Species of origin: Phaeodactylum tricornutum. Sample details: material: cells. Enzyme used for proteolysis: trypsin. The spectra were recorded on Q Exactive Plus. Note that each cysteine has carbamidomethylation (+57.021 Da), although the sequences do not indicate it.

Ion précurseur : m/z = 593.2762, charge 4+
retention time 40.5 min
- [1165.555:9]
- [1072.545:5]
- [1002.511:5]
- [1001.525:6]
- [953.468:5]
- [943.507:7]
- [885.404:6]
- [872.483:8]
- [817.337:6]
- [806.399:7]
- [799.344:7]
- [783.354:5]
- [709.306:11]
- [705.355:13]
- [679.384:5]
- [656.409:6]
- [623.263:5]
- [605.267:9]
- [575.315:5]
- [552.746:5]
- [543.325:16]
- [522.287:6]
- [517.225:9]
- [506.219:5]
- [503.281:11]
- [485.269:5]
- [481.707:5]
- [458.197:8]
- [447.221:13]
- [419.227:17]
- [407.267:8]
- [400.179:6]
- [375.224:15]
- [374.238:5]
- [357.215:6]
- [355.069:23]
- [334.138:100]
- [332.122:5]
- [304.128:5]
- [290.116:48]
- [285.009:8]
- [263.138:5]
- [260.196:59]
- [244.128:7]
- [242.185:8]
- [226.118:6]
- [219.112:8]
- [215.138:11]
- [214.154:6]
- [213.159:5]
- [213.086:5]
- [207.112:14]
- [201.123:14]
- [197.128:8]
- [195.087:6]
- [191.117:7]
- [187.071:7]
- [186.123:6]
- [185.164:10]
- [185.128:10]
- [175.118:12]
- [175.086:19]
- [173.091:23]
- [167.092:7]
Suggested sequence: TAAYGHFGREDPDFTW[+15.9949]EQVK
Confidence in the match: fairly high, 90%
Precursor error: +1.9 ppm
Matched intensity: 17%
From protein: S-adenosylmethionine synthase (PHATRDRAFT_bd913, B7S466)
Taxon: Phaeodactylum tricornutum
Observed mass: 2369.076 Da
Fragment annotation:
- [1165.555:9] "y_9"
- [1072.545:5] "unknown"
- [1002.511:5] "unknown"
- [1001.525:6] "unknown"
- [953.468:5] "y_7"
- [943.507:7] "unknown"
- [885.404:6] "y_14 2+"
- [872.483:8] "unknown"
- [817.337:6] "unknown"
- [806.399:7] "y_6"
- [799.344:7] "unknown"
- [783.354:5] "y_12 2+"
- [709.306:11] "b_13 2+"
- [705.355:13] "y_5"
- [679.384:5] "unknown"
- [656.409:6] "unknown"
- [623.263:5] "b_16 3+"
- [605.267:9] "unknown"
- [575.315:5] "unknown"
- [552.746:5] "unknown"
- [543.325:16] "unknown"
- [522.287:6] "unknown"
- [517.225:9] "unknown"
- [506.219:5] "unknown"
- [503.281:11] "y_4"
- [485.269:5] "y_4-H2O"
- [481.707:5] "unknown"
- [458.197:8] "unknown"
- [447.221:13] "unknown"
- [419.227:17] "unknown"
- [407.267:8] "unknown"
- [400.179:6] "unknown"
- [375.224:15] "unknown"
- [374.238:5] "y_3"
- [357.215:6] "y_3-NH3"
- [355.069:23] "unknown"
- [334.138:100] "unknown"
- [332.122:5] "unknown"
- [304.128:5] "unknown"
- [290.116:48] "unknown"
- [285.009:8] "unknown"
- [263.138:5] "unknown"
- [260.196:59] "unknown"
- [244.128:7] "b_3"
- [242.185:8] "unknown"
- [226.118:6] "b_3-H2O"
- [219.112:8] "unknown"
- [215.138:11] "unknown"
- [214.154:6] "unknown"
- [213.159:5] "unknown"
- [213.086:5] "unknown"
- [207.112:14] "unknown"
- [201.123:14] "unknown"
- [197.128:8] "unknown"
- [195.087:6] "unknown"
- [191.117:7] "unknown"
- [187.071:7] "unknown"
- [186.123:6] "unknown"
- [185.164:10] "unknown"
- [185.128:10] "unknown"
- [175.118:12] "unknown"
- [175.086:19] "unknown"
- [173.091:23] "b_2"
- [167.092:7] "unknown"